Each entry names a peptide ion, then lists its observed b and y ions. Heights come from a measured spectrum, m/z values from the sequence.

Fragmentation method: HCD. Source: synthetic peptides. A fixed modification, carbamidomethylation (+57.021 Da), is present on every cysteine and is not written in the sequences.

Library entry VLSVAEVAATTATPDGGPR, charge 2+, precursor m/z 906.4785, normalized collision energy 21
- 598.294 = 100 y6
- 699.342 = 52 y7
- 1114.549 = 49 y12
- 1043.512 = 47 y11
- 972.474 = 43 y10
- 871.427 = 41 y9
- 770.379 = 40 y8
- 1214.663 = 22 b13
- 698.408 = 19 b7
- 840.483 = 18 b9
- 769.445 = 16 b8
- 1213.617 = 13 y13
- 941.530 = 12 b10
- 1342.660 = 10 y14
- 386.215 = 8 y4
- 1413.697 = 8 y15
- 501.242 = 7 y5
- 470.297 = 6 b5
- 1113.615 = 6 b12
- 329.193 = 3 y3
- 1042.578 = 3 b11
- 300.192 = 3 b3
- 175.119 = 3 y1
- 213.160 = 3 b2
- 272.172 = 2 y2
- 399.260 = 2 b4

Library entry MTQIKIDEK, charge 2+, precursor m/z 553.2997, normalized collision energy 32
- 276.155 = 100 y2
- 487.779 = 71 y8++
- 745.445 = 64 y6
- 632.361 = 60 y5
- 830.444 = 57 b7
- 147.113 = 56 y1
- 361.154 = 45 b3
- 873.504 = 44 y7
- 504.266 = 38 y4
- 974.552 = 37 y8
- 233.095 = 34 b2
- 391.182 = 29 y3
- 437.256 = 21 y7++
- 474.238 = 18 b4
- 715.417 = 12 b6
- 959.487 = 8 b8
- 602.333 = 4 b5
- 480.247 = 2 b8++

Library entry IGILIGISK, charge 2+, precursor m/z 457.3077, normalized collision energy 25
- 800.524 = 100 y8
- 630.419 = 84 y6
- 517.334 = 54 y5
- 284.197 = 38 b3
- 404.250 = 36 y4
- 743.503 = 32 y7
- 171.113 = 23 b2
- 397.281 = 23 b4
- 372.255 = 18 y7++
- 234.145 = 14 y2
- 510.365 = 7 b5
- 567.386 = 5 b6
- 347.229 = 4 y3
- 147.113 = 3 y1
- 680.471 = 2 b7
- 315.713 = 1 y6++
- 400.766 = 1 y8++